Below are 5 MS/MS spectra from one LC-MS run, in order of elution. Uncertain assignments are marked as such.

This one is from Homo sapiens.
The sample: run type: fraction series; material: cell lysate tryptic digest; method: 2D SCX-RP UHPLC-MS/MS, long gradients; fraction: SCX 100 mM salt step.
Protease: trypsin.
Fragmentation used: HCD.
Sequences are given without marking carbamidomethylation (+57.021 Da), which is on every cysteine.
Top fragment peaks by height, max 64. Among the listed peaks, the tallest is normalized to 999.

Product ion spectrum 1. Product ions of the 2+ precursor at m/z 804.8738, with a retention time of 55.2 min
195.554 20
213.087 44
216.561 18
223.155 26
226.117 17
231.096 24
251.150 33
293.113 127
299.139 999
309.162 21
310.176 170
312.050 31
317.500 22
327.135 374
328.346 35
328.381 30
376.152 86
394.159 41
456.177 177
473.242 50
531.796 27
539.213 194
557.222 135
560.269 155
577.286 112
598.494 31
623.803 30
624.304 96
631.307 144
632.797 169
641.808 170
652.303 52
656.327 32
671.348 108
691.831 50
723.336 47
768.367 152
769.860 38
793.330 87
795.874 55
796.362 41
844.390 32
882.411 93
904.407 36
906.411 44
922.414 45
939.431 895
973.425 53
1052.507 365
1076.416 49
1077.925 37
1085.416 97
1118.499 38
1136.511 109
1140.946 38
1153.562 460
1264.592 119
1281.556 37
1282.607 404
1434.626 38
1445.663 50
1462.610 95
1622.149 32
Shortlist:
* YYQ(+0.98)TIGNHASYYK, probability 99%
Marked peaks: 213.087 [int(Q(+0.98)T-H2O)], 231.096 [int(Q(+0.98)T)], 293.113 [int(YQ(+0.98))], 299.139 [a2], 310.176 [y2], 327.135 [b2], 376.152 [int(YQ(+0.98)T-H2O)], 394.159 [int(YQ(+0.98)T)], 456.177 [b3], 473.242 [y3], 539.213 [b4-H2O], 557.222 [b4], 560.269 [y4], 577.286 [y10^2+], 631.307 [y5], 632.797 [y11-H2O^2+], 641.808 [y11^2+], 652.303 [b5-H2O], 723.336 [y12^2+], 768.367 [y6], 795.874 [p-H2O^2+], 796.362 [p-NH3^2+], 882.411 [y7], 922.414 [y8-NH3], 939.431 [y8], 1052.507 [y9], 1118.499 [b10-H2O], 1136.511 [b10], 1153.562 [y10], 1264.592 [y11-H2O], 1281.556 [b11-H2O], 1282.607 [y11], 1434.626 [a12], 1445.663 [y12], 1462.610 [b12]

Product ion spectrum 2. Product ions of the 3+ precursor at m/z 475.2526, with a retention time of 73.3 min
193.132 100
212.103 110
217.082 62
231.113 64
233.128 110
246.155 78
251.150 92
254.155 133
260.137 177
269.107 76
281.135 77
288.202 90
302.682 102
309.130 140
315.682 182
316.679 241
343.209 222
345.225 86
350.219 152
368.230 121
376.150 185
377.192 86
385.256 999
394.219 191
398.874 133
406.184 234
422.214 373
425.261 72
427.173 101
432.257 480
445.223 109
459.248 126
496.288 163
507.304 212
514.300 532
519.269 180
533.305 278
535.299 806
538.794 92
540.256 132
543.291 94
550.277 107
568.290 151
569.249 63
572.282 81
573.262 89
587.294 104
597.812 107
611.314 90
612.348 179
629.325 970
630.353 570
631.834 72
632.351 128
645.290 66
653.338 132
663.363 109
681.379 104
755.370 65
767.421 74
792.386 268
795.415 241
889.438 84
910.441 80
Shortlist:
* GGGHILPYDQ(+0.98)PLR, probability 99%
Marked peaks: 193.132 [y3^2+], 251.150 [int(HI)], 281.135 [a4], 288.202 [y2], 309.130 [b4], 316.679 [b7^2+], 368.230 [y3-NH3], 376.150 [int(PYD)], 385.256 [y3], 394.219 [a5], 422.214 [b5], 445.223 [y7^2+], 496.288 [y4-H2O], 507.304 [a6], 514.300 [y4], 535.299 [b6], 611.314 [y5-H2O], 629.325 [y5], 632.351 [b7], 767.421 [a8], 792.386 [y6], 795.415 [b8], 889.438 [y7], 910.441 [b9]
Looks chimeric with: VLHMSLNPTSVAR [z=3] - 246.155 [y2], 345.225 [y3], 350.219 [b3], 432.257 [y4], 533.305 [y5], 568.290 [b5], 630.353 [y6], 681.379 [b6]

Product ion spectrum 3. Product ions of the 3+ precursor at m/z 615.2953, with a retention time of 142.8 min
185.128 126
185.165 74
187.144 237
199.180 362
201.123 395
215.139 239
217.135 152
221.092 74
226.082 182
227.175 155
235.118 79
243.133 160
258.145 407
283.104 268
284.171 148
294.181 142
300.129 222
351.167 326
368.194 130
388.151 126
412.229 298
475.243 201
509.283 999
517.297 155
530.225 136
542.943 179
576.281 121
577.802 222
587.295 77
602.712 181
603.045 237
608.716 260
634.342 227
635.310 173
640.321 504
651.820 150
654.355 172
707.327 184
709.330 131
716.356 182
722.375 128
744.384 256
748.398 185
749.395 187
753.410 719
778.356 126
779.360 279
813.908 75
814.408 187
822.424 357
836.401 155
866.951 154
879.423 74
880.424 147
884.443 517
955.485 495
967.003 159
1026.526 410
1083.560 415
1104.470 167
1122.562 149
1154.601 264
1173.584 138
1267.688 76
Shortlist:
* GNQLQ(+0.98)EFAAMLMPHQK, probability 55%
* GNQLQEFAAMLMPHQK at M+1, probability 30%
* another sequence or form, probability 15%
Deamidation and a 13C precursor both add about 1 Da.
Marked peaks for the leading candidate: 258.145 [y2-NH3], 283.104 [b3-NH3], 300.129 [b3], 412.229 [y3], 509.283 [y4], 587.295 [y10^2+], 640.321 [y5], 651.820 [y11^2+], 707.327 [y12-H2O^2+], 753.410 [y6], 884.443 [y7], 955.485 [y8], 1026.526 [y9], 1173.584 [y10]

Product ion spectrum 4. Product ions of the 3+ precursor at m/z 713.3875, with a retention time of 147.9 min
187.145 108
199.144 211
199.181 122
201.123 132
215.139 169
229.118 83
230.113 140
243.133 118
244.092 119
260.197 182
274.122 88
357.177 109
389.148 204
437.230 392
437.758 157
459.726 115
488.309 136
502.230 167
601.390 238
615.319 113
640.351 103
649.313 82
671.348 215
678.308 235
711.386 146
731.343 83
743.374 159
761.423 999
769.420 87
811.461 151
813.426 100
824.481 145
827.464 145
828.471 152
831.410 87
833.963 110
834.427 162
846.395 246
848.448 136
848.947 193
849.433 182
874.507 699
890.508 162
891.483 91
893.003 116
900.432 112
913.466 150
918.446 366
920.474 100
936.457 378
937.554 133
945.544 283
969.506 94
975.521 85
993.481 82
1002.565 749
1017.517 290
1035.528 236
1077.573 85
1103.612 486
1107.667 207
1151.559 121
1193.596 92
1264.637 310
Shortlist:
* IWHPN(+0.98)ISSVTGAICLDILK, probability 99%
Marked peaks: 187.145 [y3^2+], 201.123 [int(IS)], 229.118 [int(N(+0.98)I)], 230.113 [int(TGA)], 260.197 [y2], 274.122 [int(IC)], 389.148 [int(CLD)], 437.230 [b3], 437.758 [y7^2+], 459.726 [b8-H2O^2+], 488.309 [y4], 502.230 [int(ICLD)], 601.390 [y5], 649.313 [b5], 761.423 [y6], 831.410 [b7-H2O], 849.433 [b7], 874.507 [y7], 918.446 [b8-H2O], 936.457 [b8], 945.544 [y8], 1002.565 [y9], 1017.517 [b9-H2O], 1035.528 [b9], 1103.612 [y10], 1193.596 [b11], 1264.637 [b12]

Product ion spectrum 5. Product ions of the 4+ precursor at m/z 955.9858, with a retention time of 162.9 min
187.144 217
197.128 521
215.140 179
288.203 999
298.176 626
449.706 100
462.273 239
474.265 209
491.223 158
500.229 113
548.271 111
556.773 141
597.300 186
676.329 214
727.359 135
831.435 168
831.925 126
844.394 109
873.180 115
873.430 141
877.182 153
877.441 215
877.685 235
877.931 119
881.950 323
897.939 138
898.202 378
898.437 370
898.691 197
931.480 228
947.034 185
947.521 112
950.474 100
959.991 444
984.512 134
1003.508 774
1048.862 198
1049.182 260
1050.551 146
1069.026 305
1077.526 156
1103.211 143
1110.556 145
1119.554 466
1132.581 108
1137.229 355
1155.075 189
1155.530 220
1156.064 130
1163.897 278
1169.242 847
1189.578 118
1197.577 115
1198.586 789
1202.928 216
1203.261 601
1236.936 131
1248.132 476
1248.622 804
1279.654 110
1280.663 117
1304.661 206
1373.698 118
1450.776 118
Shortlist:
* LTTPTYGDLNHLVSATMSGVTTCLRFPGQLN(+0.98)ADLR, probability 60%
* LTTPTYGDLNHLVSATMSGVTTCLRFPGQ(+0.98)LNADLR, probability 35%
Same sequence; the site is what is uncertain.
Marked peaks for the leading candidate: 187.144 [a2], 197.128 [b2-H2O], 215.140 [b2], 288.203 [y2], 298.176 [b3-H2O], 474.265 [y4], 831.435 [y14^2+], 873.430 [y15-NH3^2+], 877.182 [y32^4+], 877.441 [y32^4+ isotope], 877.685 [y32^4+ 2nd isotope], 877.931 [y32^4+ 3rd isotope], 881.950 [y15^2+], 931.480 [y16^2+], 959.991 [y17^2+], 984.512 [y9], 1003.508 [y18^2+], 1048.862 [y29^3+], 1069.026 [y19^2+], 1103.211 [y30^3+], 1110.556 [y20-H2O^2+], 1119.554 [y20^2+], 1155.075 [y21^2+], 1169.242 [y32^3+], 1189.578 [y22-H2O^2+], 1198.586 [y22^2+], 1202.928 [y33^3+], 1203.261 [y33^3+ isotope], 1248.132 [y23^2+], 1304.661 [y24^2+]